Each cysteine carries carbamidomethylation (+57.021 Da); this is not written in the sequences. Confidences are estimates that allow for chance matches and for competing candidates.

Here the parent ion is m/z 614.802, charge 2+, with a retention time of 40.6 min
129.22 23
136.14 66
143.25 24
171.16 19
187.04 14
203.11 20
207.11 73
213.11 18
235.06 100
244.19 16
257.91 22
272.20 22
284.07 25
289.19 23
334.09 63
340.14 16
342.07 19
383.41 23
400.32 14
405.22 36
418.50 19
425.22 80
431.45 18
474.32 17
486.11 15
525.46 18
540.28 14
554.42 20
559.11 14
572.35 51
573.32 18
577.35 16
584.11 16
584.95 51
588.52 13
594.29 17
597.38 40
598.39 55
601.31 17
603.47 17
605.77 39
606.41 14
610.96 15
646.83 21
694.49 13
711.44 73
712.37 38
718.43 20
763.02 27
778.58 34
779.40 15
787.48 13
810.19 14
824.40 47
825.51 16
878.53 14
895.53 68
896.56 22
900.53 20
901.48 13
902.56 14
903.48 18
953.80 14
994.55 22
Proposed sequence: AYVAINGDYRS
Assignment confidence: 99%
Mods: none
Calculated mass: 1227.5884 Da
Matched intensity: 46%
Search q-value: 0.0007
Neutral mass: 1227.589 Da
What each peak is: 235.06 b2 | 425.22 y3 | 711.44 y6 | 207.11 a2 | 895.53 y8 | 136.14 Y immonium | 334.09 b3 | 824.40 y7 | 597.38 y5 | 605.77 p-H2O++ | 712.37 y6 isotope | 405.22 b4 | 896.56 y8 isotope | 994.55 y9 | 244.19 y2-H2O | 825.51 y7 isotope | 540.28 y4

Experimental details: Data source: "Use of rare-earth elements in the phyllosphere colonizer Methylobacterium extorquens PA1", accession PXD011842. The sample was sourced from Methylorubrum extorquens PA1. Experimental condition: strain: PA1; material: bacterial cells. Cleaved with trypsin. Peptides were fragmented with HCD and the spectra were recorded on Orbitrap Fusion. Fragments were measured at unit resolution, so match them within 0.5 m/z.